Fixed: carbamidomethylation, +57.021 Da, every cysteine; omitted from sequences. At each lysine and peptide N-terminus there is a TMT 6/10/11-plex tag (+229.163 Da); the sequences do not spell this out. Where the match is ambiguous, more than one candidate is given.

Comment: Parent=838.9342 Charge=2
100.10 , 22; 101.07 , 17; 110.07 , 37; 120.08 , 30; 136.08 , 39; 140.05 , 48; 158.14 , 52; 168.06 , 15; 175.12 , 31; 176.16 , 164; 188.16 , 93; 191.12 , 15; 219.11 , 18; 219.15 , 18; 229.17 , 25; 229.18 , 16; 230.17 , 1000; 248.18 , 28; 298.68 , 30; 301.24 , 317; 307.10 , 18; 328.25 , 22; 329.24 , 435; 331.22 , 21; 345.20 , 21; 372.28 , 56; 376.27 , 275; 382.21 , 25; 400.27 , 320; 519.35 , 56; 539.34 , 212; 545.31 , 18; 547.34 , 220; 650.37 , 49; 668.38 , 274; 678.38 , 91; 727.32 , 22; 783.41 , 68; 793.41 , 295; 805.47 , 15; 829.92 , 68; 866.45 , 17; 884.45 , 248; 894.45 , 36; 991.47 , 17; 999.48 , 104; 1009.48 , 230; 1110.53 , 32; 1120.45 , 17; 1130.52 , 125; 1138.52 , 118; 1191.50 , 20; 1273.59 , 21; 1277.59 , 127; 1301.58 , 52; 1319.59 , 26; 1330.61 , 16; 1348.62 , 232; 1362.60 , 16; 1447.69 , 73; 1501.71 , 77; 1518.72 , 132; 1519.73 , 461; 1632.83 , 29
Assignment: VAFMDTDEYK
Est. probability: 99%
Mods: only the fixed ones
Calculated mass: 1675.8533 Da
Error: +0.3 ppm
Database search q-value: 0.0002
Species: Nematostella vectensis
Order not shown by the fragments: none
Annotated peaks: 120.08 = Imm-F, 136.08 = Imm-Y, 191.12 = internal AF-CO, 219.11 = internal AF, 230.17 = tag ion, 301.24 = a1, 329.24 = b1, 372.28 = a2, 376.27 = y1, 400.27 = b2, 519.35 = a3, 539.34 = y2, 547.34 = b3, 650.37 = y3-H2O, 668.38 = y3, 678.38 = b4, 783.41 = y4, 793.41 = b5, 829.92 = prec-H2O++, 884.45 = y5, 894.45 = b6, 991.47 = b7-H2O, 999.48 = y6, 1009.48 = b7, 1110.53 = a8, 1130.52 = y7, 1138.52 = b8, 1273.59 = a9, 1277.59 = y8, 1301.58 = b9, 1330.61 = y9-H2O, 1348.62 = y9

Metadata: Material from Nematostella vectensis was analysed. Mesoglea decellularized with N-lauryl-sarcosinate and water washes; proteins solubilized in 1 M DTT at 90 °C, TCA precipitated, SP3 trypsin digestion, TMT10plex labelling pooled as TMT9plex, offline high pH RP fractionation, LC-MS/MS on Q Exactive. Recorded for this sample: material: decellularized mesoglea (extracellular matrix). Peptides were generated by digestion with trypsin. MS used: Q Exactive.